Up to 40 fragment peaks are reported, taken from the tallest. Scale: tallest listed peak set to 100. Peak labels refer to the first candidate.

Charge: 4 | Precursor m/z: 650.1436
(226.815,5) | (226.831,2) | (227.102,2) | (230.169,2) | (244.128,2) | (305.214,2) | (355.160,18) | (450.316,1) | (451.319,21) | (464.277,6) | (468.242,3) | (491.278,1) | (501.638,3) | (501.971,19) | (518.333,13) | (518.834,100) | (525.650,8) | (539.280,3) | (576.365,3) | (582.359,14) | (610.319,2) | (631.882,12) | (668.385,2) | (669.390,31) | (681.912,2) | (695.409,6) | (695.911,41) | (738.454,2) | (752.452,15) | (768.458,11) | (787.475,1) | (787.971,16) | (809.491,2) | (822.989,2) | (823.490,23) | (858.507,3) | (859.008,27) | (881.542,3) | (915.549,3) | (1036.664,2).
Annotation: 451.32 y1 +K(tmtpro) | 582.36 y2 +M | 669.39 y3 +S | 768.46 y4 +V | 881.54 y5 +L | 491.28 b2 +(tmtpro)-GE | 1036.66 b4 +LK(tmtpro) | 518.83 b4++ | 631.88 b6++ +PE | 695.91 b7++ +Q | 752.45 b8++ +L | 787.97 b9++ +A | 823.49 b10++ +A | 859.01 b11++ +A | 915.55 b12++ +L | 576.37 a3 | 227.10 internal PE | 355.16 internal PEQ | 468.24 internal PEQL | 539.28 internal PEQLA | 610.32 internal PEQLAA | 305.21 cleaved tag
Call: (tmtpro)-GELK(tmtpro)PEQLAAALVSMK(tmtpro) - 99%
Mods: a TMTpro tag on the N-terminus, a TMTpro tag on K4 and a TMTpro tag on K16
Elemental formula: C98[13C]21H204N22[15N]6O32S
Precursor mass error: +0.4 ppm
Cleavages seen: 12 of 15
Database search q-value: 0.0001
Neutral mass: 2596.545 Da

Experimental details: The proteins were cleaved with trypsin. Measured on Orbitrap Fusion Lumos.